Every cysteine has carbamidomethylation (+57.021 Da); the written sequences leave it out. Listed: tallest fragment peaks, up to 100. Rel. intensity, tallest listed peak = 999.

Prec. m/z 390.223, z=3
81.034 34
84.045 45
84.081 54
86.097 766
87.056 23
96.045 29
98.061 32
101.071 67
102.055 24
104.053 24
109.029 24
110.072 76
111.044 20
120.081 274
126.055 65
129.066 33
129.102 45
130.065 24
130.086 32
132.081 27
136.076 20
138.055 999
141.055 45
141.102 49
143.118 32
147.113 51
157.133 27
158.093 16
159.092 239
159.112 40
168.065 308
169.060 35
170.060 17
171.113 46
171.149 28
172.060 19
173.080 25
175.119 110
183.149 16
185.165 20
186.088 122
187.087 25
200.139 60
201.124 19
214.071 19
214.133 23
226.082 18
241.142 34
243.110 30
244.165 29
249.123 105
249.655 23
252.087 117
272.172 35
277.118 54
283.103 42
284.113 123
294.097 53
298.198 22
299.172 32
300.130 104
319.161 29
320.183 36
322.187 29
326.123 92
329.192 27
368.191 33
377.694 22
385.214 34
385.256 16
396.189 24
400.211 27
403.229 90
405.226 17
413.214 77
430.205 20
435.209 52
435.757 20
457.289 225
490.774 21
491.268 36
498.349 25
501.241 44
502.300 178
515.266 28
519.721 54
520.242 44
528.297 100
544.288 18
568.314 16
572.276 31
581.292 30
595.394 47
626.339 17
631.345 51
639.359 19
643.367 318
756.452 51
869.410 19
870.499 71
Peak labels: y1 (147.113), y2 (244.165), y4 (457.289), y5 (643.367), y5++ (322.187), y6 (756.452), y7 (870.499), y9++ (528.297), b2 (171.113), b3 (299.172), b4 (413.214), y1-H2O (129.102), y1-NH3 (130.086), y5-NH3 (626.339), y8-NH3++ (491.268), b4-NH3 (396.189), a2 (143.118), internal-GQN (300.130), internal-WGR (400.211), immonium Q-NH3 (84.045), immonium K-NH3 (84.081), immonium L/I (86.097), immonium N (87.056), immonium Q (101.071), immonium W (159.092)
Plausible peptides:
* LGQNIWGRPK (confident)
Mods: none
Monoisotopic mass: 1167.6513 Da
Share of listed intensity explained: 36%
Order not fixed by the main ion series: G7-R8

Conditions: Sample origin: Methylocystis hydrogenophila. Sample conditions: strain: SC2; material: cells. Digestion protease: trypsin. Instrument of acquisition: Q Exactive.